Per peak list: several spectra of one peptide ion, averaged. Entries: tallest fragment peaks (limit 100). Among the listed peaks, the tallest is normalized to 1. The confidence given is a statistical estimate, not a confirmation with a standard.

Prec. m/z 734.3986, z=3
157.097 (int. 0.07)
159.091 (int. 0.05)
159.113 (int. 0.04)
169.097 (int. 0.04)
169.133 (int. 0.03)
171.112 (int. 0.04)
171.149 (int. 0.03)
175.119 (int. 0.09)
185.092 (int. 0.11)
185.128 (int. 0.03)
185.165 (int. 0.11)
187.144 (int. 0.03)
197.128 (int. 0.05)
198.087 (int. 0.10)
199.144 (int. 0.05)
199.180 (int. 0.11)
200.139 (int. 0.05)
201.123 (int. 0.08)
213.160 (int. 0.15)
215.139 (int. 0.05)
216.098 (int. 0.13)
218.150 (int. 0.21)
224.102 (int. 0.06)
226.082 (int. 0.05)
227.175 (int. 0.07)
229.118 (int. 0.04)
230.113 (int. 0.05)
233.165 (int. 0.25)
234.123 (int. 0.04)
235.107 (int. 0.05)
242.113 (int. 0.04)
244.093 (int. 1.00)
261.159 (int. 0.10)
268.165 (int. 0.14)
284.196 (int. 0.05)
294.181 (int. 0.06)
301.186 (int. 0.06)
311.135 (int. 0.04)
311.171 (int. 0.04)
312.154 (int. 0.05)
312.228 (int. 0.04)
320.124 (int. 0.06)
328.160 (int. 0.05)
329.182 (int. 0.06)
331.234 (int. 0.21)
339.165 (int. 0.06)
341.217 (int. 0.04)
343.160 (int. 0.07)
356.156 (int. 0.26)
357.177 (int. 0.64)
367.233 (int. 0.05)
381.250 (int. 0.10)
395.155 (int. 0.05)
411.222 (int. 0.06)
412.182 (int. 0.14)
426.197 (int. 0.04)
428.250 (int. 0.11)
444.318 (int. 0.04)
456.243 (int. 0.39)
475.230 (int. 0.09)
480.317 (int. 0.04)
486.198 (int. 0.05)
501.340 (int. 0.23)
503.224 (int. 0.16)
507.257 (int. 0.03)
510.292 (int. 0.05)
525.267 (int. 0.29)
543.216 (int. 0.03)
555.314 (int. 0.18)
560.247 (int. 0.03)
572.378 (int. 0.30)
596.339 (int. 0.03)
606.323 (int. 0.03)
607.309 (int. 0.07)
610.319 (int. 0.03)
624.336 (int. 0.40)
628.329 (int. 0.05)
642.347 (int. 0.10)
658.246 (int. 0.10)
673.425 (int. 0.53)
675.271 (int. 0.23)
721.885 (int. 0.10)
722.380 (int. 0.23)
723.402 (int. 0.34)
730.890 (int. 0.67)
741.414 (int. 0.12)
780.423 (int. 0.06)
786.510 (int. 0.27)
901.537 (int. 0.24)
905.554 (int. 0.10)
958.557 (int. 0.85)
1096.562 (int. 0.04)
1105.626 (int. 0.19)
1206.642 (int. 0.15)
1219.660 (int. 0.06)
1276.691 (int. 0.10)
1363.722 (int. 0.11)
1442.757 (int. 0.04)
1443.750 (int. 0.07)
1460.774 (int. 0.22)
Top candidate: N(+0.98)QLVVSVPSGNFGDLTAGLLAK
Confidence: high, 99%
Mods: deamidation on N1
Calculated mass: 2200.1739 Da
Share of listed intensity explained: 77%
Bond coverage: 19 of 21
Taxon: Escherichia coli
Residues the ladder does not order: N1-Q2, A21-K22
What each peak is: 218.150 -> y2, 331.234 -> y3, 444.318 -> y4, 501.340 -> y5, 572.378 -> y6, 673.425 -> y7, 786.510 -> y8, 901.537 -> y9, 958.557 -> y10, 1105.626 -> y11, 1219.660 -> y12, 1276.691 -> y13, 1363.722 -> y14, 1460.774 -> y15, 730.890 -> y15^2, 780.423 -> y16^2, 244.093 -> b2, 357.177 -> b3, 456.243 -> b4, 555.314 -> b5, 642.347 -> b6, 741.414 -> b7, 1096.562 -> b11, 200.139 -> y2-18, 201.123 -> y2-17, 1442.757 -> y15-18, 1443.750 -> y15-17, 721.885 -> y15-18^2, 722.380 -> y15-17^2, 226.082 -> b2-18, 339.165 -> b3-18, 624.336 -> b6-18, 723.402 -> b7-18, 216.098 -> a2, 329.182 -> a3, 428.250 -> a4, 157.097 -> internal PS-28, 169.133 -> internal VP-28, 171.112 -> internal GL, 171.149 -> internal VV-28, 185.092 -> internal PS, 185.128 -> internal LA, 185.165 -> internal LV-28, 187.144 -> internal LT-28, 197.128 -> internal VP, 199.144 -> internal VV, 199.180 -> internal LL-28, 213.160 -> internal LV, 215.139 -> internal LT, 224.102 -> internal PSG-18, 227.175 -> internal LL, 229.118 -> internal DL, 230.113 -> internal TAG, 242.113 -> internal PSG, 284.196 -> internal GLL, 312.228 -> internal LVV, 320.124 -> internal FGD, 341.217 -> internal QLV, 356.156 -> internal PSGN, 503.224 -> internal PSGNF, 560.247 -> internal PSGNFG

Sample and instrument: Sample origin: Escherichia coli. Dissociation method: HCD.